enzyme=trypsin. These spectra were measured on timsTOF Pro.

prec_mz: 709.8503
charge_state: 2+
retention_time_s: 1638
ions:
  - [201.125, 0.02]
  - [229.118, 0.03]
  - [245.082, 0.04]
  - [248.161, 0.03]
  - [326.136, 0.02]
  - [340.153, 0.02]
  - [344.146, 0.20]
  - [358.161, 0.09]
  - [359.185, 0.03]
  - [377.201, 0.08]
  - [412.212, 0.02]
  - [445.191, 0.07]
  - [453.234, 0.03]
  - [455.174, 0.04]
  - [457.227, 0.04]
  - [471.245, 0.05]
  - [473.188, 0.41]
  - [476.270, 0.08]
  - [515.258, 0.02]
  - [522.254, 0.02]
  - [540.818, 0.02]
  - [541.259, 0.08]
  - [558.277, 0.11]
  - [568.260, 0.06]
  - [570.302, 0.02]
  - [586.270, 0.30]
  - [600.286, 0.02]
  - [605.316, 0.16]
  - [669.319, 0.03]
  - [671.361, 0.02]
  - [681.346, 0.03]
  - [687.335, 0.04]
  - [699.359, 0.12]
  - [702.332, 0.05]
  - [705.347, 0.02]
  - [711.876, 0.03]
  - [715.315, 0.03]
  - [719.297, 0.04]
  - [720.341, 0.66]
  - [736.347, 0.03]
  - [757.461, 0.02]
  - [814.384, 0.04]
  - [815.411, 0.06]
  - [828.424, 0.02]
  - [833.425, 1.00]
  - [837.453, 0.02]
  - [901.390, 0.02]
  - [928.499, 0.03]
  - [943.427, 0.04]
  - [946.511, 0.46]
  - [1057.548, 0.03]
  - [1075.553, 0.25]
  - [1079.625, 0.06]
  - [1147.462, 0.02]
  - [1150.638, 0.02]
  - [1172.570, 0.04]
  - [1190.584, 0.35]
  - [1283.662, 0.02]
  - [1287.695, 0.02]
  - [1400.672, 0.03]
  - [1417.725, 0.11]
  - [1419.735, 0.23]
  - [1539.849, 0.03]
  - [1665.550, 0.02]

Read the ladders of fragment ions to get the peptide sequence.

Precursor m/z 709.8503 at 2+ works out to 1417.686 Da neutral mass.

y series read C-terminus first; origin at water plus a proton (19.018):
y2 248.161: +229.143 = a mass that would fit K + T
y3 377.201: +129.040 = E
y4 476.270: +99.069 = V
y5 605.316: +129.046 = E
y6 720.341: +115.025 = D
y7 833.425: +113.084 = L/I
y8 946.511: +113.086 = L/I
y9 1075.553: +129.042 = E
y10 1190.584: +115.031 = D
Last y ion to MH+: 228.11 = a mass that would fit D + L/I, or E + V, or M + P

b ions in order from the N-terminus, measured from a proton (1.007):
b2 229.118: +228.111 = a mass that would fit D + L/I, or E + V, or M + P
b3 344.146: +115.028 = D
b4 473.188: +129.042 = E
b5 586.270: +113.082 = L/I
b6 699.359: +113.089 = L/I
b7 814.384: +115.025 = D
b8 943.427: +129.043 = E

These singly charged ions give only part of the sequence: <gap 228.111>DELLDEVE<gap 229.143>. Any L could be I.

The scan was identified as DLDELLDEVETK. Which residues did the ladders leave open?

228.111 = DL (calculated 228.111)
229.143 = TK (calculated 229.143)
Total: 1417.682 Da calculated, 1417.686 Da from the precursor.

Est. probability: 0.99
Interpreted peaks: a2 201.125, b2 229.118, y2 248.161, b3-H2O 326.136, internal-LDE-H2O 340.153, b3 344.146, internal-LDE 358.161, y3 377.201, a4 445.191, b4-H2O 455.174, internal-LDEV 457.227, internal-LDEL 471.245, b4 473.188, y4 476.270, a5 558.277, b5-H2O 568.260, b5 586.270, y5 605.316, a6 671.361, b6-H2O 681.346, b6 699.359, y6-H2O 702.332, y6 720.341, b7 814.384, y7-H2O 815.411, y7 833.425, y8-H2O 928.499, b8 943.427, y8 946.511, y9-H2O 1057.548, y9 1075.553, y10-H2O 1172.570, y10 1190.584